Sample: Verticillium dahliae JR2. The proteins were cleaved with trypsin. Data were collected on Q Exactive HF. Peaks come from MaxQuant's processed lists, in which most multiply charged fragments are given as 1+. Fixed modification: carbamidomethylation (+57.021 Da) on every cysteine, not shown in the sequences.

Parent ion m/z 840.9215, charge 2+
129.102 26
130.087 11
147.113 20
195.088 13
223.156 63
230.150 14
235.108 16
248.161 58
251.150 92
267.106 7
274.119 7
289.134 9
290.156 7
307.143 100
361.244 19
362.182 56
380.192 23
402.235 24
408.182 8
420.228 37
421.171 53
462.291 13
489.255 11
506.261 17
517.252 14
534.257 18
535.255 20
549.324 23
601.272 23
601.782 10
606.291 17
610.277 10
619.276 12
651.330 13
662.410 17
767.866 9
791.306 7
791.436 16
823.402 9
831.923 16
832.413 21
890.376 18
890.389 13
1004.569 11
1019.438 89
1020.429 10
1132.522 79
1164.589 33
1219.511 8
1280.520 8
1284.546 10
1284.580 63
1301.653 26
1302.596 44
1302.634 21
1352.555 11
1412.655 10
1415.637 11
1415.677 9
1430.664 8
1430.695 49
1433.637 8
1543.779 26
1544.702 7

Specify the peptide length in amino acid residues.
It has 14 residues.

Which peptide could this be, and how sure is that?
* HLEHCNVELSTLTK - 99%

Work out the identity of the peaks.
y1+ 147.113, y2+ 248.161, y3+ 361.244, y4+ 462.291, y5+ 549.324, y6+ 662.410, y9+ 1004.569, y10+ 1164.589, y11+ 1301.653, y11++ 651.330, y12+ 1430.695, y13+ 1543.779, b2+ 251.150, b3+ 380.192, b4+ 517.252, b7+ 890.389, b8+ 1019.438, b9+ 1132.522, b10++ 610.277, b13++ 767.866, y1-H2O+ 129.102, y1-NH3+ 130.087, y2-H2O+ 230.150, b3-H2O+ 362.182, b10-H2O++ 601.272, b11-H2O+ 1302.596, b12-H2O+ 1415.677, a2+ 223.156, a4+ 489.255, parent-H2O++ 831.923, parent-NH3++ 832.413

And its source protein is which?
Adenosylhomocysteinase (BJF96_g5168, A0A2J8F7L7), residues 415 to 428.

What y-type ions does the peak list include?
y1, y2, y3, y4, y5, y6, y9, y10, y11, y12 and y13.

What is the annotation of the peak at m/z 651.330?
The signal at m/z 651.330 is annotated y11++: the last 11 residues (HCNVELSTLTK), charge 2+.